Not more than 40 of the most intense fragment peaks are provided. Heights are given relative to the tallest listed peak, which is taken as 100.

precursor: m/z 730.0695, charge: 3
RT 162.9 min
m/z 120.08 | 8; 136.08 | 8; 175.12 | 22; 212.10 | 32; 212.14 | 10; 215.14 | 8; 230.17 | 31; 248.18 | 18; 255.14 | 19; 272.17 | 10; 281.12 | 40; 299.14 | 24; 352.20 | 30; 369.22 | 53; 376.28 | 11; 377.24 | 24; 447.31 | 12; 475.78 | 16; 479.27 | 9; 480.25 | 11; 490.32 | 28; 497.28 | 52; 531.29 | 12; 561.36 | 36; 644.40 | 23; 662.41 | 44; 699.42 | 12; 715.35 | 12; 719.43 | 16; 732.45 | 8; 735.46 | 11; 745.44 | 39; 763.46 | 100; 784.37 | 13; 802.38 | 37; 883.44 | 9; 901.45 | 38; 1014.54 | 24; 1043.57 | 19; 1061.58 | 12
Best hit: (tmt)-FLATTPNSLLVSW(diox)QPPR
Posterior probability: 90%
Modified residues: a TMT 6/10/11-plex tag on the N-terminus and dioxidation on W13 | Elemental formula: C98[13C]4H159N24[15N]O28 | Calculated mass: 2187.1891 Da | Matched intensity: 86% | Protein match: Fibronectin (FN1, P02751) | Species: Homo sapiens | Neutral mass: 2187.187 Da | Order not fixed by the main ion series: P6-S8
Fragment assignments: 175.12 [y1], 272.17 [y2], 369.22 [y3], 497.28 [y4], 715.35 [y5], 802.38 [y6], 901.45 [y7], 1014.54 [y8], 377.24 [b1], 490.32 [b2], 561.36 [b3], 662.41 [b4], 763.46 [b5], 1061.58 [b8], 255.14 [y2-NH3], 352.20 [y3-NH3], 479.27 [y4-H2O], 480.25 [y4-NH3], 784.37 [y6-H2O], 883.44 [y7-H2O], 644.40 [b4-H2O], 745.44 [b5-H2O], 1043.57 [b8-H2O], 735.46 [a5], 212.10 [internal PN], 281.12 [internal PNS-H2O], 299.14 [internal PNS], 120.08 [imm F], 230.17 [whole tag]

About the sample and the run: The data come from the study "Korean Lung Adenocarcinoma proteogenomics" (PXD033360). The biological material was derived from Homo sapiens. Recorded for this sample: material: lung tissue; clinical group: never-smoker lung adenocarcinoma without EGFR or ALK alteration; extract: tryptic peptides, high-pH reversed-phase fraction, global proteome; fraction: 3. The proteins underwent trypsin digestion. Mass spectrometer: Q Exactive. Fragmentation method: HCD.